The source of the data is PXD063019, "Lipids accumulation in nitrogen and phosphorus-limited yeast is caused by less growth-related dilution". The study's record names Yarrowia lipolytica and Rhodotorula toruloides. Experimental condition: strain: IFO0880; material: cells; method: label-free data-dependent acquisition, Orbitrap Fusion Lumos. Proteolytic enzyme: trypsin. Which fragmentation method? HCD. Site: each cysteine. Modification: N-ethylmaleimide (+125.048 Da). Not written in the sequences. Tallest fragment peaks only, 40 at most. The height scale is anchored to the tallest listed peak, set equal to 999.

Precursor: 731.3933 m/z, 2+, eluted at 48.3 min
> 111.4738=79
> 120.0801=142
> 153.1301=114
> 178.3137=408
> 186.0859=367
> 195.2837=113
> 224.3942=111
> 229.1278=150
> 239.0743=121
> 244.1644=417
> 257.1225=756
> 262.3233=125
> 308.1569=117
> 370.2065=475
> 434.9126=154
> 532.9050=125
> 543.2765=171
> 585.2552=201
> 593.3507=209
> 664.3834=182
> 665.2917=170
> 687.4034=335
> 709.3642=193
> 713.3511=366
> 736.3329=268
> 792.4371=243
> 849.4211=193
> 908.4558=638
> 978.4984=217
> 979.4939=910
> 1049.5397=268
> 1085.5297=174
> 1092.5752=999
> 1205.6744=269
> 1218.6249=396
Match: NAAILAAQGHAAEPK, 99%
Mods: none | Molecular formula: C63H104N20O20 | Precursor error: -1.0 ppm | Explained intensity: 57% | Bond coverage: 7 of 14 | Termini: one end was not made by the enzyme | Order not fixed by the main ion series: N1-A2, A7-Q8, G9-E13, P14-K15
Assignments:
m/z 186.0859: b2
m/z 229.1278: a3
m/z 244.1644: y2
m/z 257.1225: b3
m/z 370.2065: b4
m/z 709.3642: y7
m/z 792.4371: b9-H2O
m/z 908.4558: y9
m/z 979.4939: y10
m/z 1092.5752: y11
m/z 1205.6744: y12
m/z 1218.6249: b13